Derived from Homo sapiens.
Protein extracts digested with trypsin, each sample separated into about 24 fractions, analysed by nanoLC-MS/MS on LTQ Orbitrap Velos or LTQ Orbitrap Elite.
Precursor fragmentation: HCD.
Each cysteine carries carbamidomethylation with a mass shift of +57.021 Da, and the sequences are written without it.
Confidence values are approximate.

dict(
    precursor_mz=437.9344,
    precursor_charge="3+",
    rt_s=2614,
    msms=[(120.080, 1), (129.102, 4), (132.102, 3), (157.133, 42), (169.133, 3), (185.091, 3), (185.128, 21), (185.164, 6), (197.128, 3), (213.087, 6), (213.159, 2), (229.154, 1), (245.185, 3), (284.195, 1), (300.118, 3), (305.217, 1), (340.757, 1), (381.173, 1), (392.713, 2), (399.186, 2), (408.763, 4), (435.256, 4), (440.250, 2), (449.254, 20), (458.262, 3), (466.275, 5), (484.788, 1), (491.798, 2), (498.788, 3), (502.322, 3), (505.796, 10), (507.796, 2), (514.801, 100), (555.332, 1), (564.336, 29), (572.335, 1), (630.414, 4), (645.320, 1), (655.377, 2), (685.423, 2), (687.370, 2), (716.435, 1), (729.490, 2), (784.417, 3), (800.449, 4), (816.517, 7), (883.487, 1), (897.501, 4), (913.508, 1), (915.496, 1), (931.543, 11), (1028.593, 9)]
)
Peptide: ALVPDSVKKELL (prob. 99%)
Modified residues: none; Chemical formula: C60H106N14O18; Calculated mass: 1310.7810 Da; Mass error: +0.3 ppm; Intensity explained: 80%; Bonds covered: 9 of 11
Annotated peaks: 514.801 [y9++], 157.133 [a2], 564.336 [y10++], 185.128 [b2], 931.543 [y8], 505.796 [y9-H2O++], 1028.593 [y9], 816.517 [y7], 213.087 [PD internal], 185.164 [LV-CO internal], 466.275 [y8++], 408.763 [y7++], 630.414 [y5], 132.102 [y1], 245.185 [y2], 300.118 [PDS internal], 185.091 [PD-CO internal], 502.322 [y4], 197.128 [VP internal], 169.133 [VP-CO internal], 399.186 [VPDS internal], 213.159 [LV internal], 655.377 [PDSVKK internal], 729.490 [y6], 555.332 [y10-H2O++], 284.195 [b3]